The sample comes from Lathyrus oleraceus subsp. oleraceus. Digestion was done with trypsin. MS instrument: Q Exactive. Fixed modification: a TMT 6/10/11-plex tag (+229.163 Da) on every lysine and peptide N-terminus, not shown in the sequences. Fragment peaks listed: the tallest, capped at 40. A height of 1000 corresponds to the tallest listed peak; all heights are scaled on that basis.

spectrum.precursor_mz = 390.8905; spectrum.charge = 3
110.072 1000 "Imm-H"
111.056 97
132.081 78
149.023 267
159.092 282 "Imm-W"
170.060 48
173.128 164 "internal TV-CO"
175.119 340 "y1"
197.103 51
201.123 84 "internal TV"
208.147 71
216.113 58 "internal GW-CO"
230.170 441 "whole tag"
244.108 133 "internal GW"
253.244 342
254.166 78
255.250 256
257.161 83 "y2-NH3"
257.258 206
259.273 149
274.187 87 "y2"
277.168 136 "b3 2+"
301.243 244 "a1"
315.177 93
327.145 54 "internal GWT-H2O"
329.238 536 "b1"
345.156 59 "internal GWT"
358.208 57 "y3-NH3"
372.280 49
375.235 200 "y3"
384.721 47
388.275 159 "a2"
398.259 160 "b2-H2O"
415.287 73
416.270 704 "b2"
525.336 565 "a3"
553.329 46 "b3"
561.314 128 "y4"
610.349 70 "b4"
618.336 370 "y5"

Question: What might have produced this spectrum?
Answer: VSHGWTVR
Assignment confidence: 99%

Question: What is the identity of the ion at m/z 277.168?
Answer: m/z 277.168 is due to b3 2+, that is, the first 3 residues (VSH), charge 2+.

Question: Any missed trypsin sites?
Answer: None were missed.

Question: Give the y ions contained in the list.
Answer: y1, y2, y3, y4 and y5.

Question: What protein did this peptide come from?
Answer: Dienelactone hydrolase domain-containing protein (KIW84_041101, A0A9D4XAN3, Pisum sativum), residues 203 to 210.